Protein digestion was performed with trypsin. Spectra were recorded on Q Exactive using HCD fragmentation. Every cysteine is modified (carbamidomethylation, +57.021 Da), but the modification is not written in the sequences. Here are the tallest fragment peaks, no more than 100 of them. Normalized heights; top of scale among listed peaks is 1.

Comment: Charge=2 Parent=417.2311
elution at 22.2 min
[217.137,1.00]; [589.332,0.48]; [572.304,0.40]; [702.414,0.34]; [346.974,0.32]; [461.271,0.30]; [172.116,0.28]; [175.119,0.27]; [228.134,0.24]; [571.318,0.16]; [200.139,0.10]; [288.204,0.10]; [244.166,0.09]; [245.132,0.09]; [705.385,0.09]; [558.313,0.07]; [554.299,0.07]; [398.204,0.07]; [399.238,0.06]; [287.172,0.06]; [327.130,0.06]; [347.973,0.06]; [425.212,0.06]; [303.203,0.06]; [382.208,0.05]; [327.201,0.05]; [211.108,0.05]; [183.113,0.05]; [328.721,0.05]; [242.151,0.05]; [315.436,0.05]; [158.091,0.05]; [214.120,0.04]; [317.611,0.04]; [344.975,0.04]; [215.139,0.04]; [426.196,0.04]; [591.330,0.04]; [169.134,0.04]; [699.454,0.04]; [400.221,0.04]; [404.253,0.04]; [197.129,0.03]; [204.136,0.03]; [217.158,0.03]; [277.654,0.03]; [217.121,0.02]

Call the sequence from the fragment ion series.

Taking the precursor at m/z 417.2311 with its charge of 2+, we get a neutral mass of 832.448 Da.

y series, C-terminal residue first, counted from water plus a proton (19.018):
y? 303.203: +284.185 = a gap that may be K + R (this step gives no order)
y? 404.253: +101.050 = T
y? 461.271: +57.018 = G
y? 589.332: +128.061 = Q
y? 702.414: +113.082 = L/I
Final y -> MH+: 131.04 = M

What the steps support is MLQGT(284.185 Da); they leave the rest open. L is written for L/I.

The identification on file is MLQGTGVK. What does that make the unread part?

GVK weighs 284.185, for the gap of 284.185.
The whole peptide comes to 832.448 Da, against 832.448 measured.

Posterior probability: 99%
Ions assigned: 217.137 a2; 242.151 int(LQ); 245.132 b2; 303.203 y3; 400.221 int(LQGT); 404.253 y4; 461.271 y5; 571.318 y6-H2O; 572.304 y6-NH3; 589.332 y6; 702.414 y7